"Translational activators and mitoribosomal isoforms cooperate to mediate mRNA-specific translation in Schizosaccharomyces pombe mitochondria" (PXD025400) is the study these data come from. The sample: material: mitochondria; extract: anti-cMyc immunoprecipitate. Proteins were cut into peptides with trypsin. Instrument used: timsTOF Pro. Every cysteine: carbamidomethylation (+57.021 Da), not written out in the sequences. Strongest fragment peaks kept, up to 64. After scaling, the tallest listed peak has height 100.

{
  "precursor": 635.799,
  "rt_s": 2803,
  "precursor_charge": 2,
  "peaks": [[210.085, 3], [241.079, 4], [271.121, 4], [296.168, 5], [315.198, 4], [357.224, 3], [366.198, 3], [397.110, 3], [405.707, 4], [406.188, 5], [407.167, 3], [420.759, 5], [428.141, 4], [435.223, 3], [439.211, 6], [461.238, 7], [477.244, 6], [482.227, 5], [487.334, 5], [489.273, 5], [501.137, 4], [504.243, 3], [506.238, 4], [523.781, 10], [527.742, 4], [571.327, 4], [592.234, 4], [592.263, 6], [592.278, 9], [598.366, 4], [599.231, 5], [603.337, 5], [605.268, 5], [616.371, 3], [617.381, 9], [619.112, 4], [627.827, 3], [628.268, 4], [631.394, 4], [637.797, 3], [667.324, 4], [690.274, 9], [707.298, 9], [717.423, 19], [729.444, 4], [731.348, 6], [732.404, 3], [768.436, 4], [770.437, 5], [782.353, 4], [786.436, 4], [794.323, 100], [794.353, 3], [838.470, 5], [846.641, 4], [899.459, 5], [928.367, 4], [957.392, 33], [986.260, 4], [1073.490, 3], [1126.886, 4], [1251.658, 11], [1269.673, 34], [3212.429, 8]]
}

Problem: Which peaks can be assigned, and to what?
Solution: 477.244 is y4+; 592.263 is y5+; 592.278 is y10++; 690.274 is y6-NH3+; 707.298 is y6+; 794.323 is y7+; 794.353 is b7+; 957.392 is y8+

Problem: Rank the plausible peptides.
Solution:
  SLLYSDDTNSR, 99%

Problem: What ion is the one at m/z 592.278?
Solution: Identity of m/z 592.278: y10++ - the last 10 residues (LLYSDDTNSR), charge 2+.

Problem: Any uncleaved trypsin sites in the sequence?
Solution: Count: 0.

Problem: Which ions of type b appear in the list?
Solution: b7.

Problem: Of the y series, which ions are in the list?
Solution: y4, y5, y6, y7, y8 and y10.